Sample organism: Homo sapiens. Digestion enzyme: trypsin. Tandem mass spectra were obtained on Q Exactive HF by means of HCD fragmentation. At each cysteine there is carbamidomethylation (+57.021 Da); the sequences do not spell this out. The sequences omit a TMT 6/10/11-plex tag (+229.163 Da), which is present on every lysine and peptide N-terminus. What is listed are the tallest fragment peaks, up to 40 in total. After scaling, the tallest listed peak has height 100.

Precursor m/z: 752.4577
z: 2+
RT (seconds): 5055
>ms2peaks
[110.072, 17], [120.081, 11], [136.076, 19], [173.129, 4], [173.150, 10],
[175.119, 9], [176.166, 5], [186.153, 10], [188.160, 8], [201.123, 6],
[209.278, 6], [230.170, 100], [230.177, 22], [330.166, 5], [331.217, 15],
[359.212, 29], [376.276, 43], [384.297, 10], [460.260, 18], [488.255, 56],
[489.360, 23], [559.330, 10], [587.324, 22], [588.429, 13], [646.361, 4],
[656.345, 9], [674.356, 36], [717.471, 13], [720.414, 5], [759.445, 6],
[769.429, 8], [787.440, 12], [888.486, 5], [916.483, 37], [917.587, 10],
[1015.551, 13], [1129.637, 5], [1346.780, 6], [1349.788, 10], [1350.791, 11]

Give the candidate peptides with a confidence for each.
EEVSIEVLK [almost certain, 99%]

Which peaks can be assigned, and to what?
173.13	int SI-CO
201.12	int SI
230.17	cleaved tag
330.17	int SIE
331.22	a1+
359.21	b1+
376.28	y1+
460.26	a2+
488.26	b2+
489.36	y2+
559.33	a3+
587.32	b3+
588.43	y3+
646.36	a4+
656.35	b4-H2O+
674.36	b4+
717.47	y4+
759.45	a5+
769.43	b5-H2O+
787.44	b5+
888.49	a6+
916.48	b6+
917.59	y6+
1015.55	b7+

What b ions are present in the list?
b1, b2, b3, b4, b5, b6 and b7.

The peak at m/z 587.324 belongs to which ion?
The peak at m/z 587.324 comes from b3+, that is, the first 3 residues (EEV), charge 1+.